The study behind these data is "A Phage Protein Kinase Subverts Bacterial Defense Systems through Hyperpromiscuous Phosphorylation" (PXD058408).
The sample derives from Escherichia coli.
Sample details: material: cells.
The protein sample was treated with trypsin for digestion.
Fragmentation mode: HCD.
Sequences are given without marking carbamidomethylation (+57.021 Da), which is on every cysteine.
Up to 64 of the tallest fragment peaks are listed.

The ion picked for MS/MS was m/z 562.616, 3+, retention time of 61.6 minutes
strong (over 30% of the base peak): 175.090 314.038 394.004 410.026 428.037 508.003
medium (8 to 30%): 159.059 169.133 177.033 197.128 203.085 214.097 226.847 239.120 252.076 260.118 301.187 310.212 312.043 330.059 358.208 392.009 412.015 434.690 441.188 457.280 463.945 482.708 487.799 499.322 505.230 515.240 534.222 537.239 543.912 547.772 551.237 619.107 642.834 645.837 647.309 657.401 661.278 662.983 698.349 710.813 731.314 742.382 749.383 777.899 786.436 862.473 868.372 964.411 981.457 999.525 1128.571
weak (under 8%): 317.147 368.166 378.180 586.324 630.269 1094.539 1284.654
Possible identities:
* MAAQGVEHLYEVGPGK [confident, 99%]
Modified residues: none | Molecular formula: C74H116N20O23S | Calculated monoisotopic mass: 1684.8243 Da | From protein: Malonyl CoA-acyl carrier protein transacylase (fabD, Q8X8I7) | Species: Escherichia coli
Labelled peaks: a2 (175.090); b2 (203.085); y14(2+) (742.382); y15(2+) (777.899); y4 (358.208); y12(2+) (642.834); y13-NH3(2+) (698.349); y7 (749.383); y3 (301.187); b5-H2O (441.188); y9 (999.525); y8 (862.473); y5 (457.280); y10 (1128.571); y12 (1284.654); y6 (586.324)